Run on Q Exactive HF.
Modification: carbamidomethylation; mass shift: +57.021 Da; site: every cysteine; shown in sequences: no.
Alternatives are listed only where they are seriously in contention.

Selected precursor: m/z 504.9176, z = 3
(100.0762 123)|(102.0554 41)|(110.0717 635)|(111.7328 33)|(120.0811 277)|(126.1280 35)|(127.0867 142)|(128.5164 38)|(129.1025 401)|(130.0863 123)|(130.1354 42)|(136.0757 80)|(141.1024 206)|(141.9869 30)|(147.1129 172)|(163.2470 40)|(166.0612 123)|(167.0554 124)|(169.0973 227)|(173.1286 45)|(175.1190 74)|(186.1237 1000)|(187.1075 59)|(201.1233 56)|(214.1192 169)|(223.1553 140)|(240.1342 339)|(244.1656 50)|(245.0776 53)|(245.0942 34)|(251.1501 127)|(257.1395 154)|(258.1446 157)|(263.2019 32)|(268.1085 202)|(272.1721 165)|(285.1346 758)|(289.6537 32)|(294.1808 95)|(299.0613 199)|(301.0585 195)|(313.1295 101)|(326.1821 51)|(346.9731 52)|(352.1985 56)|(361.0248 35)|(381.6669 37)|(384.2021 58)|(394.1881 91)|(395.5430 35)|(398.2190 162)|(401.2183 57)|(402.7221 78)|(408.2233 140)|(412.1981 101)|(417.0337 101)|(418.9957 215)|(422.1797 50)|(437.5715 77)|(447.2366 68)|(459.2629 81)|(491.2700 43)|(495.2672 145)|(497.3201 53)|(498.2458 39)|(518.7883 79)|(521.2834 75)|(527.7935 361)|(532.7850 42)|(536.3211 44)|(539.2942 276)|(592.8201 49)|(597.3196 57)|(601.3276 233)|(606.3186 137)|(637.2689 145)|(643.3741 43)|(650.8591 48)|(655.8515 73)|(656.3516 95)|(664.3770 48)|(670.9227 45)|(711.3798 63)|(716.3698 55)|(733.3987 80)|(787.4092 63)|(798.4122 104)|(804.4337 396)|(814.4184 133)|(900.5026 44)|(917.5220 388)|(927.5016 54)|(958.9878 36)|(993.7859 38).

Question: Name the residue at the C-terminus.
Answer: Lysine [K].

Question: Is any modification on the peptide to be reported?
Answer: Yes, as follows: phosphorylation on S7.

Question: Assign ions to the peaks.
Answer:
147.1129: y1 +K
294.1808: y2 +F
408.2233: y3 +N
536.3211: y4 +K
664.3770: y5 +Q
214.1192: b2 +NV
498.2458: b4 +FH
129.1025: y1-H2O
130.0863: y1-NH3
733.3987: y6-H3PO4
804.4337: y7-H3PO4
402.7221: y7-H3PO4 2+
917.5220: y8-H3PO4
459.2629: y8-H3PO4 2+
527.7935: y9-H3PO4 2+
601.3276: y10-H3PO4 2+
650.8591: y11-H3PO4 2+
186.1237: a2
384.2021: int VFH
398.2190: int FHI
110.0717: imm H
120.0811: imm F

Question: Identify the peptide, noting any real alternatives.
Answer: NVFHIAS[+79.9663]QKNFK
Chance of being right: 99%

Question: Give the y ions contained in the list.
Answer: y1, y2, y3, y4 and y5.

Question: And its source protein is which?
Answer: Ribosomal biogenesis factor (RBIS, Q8N0T1), residues 13 to 24.

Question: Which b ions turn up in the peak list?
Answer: b2 and b4.

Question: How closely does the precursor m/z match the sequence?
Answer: Calculated m/z 504.9168 implies an error of +1.6 ppm.